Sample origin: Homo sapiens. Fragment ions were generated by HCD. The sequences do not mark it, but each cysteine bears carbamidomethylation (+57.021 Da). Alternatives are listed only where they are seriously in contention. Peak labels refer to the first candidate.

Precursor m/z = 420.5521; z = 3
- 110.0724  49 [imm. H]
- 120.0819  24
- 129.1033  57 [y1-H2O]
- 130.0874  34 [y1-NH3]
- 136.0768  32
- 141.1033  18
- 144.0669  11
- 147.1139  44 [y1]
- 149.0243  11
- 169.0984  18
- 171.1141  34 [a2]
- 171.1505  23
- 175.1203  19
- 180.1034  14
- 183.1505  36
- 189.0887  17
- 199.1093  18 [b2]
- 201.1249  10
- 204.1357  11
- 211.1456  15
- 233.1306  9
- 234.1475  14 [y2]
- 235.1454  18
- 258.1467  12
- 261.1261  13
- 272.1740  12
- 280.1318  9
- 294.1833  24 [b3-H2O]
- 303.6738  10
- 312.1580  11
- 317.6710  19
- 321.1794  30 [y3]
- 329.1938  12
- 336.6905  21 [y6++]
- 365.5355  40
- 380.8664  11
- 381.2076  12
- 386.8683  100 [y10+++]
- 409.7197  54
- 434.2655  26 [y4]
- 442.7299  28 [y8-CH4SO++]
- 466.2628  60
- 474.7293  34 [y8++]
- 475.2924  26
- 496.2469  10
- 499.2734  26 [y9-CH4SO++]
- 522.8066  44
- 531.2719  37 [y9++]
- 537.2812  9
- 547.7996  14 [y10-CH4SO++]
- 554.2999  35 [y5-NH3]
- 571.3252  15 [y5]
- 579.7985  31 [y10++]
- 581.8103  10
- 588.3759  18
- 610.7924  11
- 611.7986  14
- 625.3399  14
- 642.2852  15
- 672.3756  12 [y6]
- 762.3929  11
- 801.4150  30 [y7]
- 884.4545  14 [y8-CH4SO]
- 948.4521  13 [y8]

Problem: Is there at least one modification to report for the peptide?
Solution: Yes, as follows: oxidation on M4.

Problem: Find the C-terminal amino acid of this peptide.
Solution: Lysine, symbol K.

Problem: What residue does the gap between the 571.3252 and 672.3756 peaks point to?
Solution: Observed difference: 101.0504. Matching residue: threonine (T). Residue mass: 101.0477.

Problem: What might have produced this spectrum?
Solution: TPLM(+15.99)ETHLSSK 99%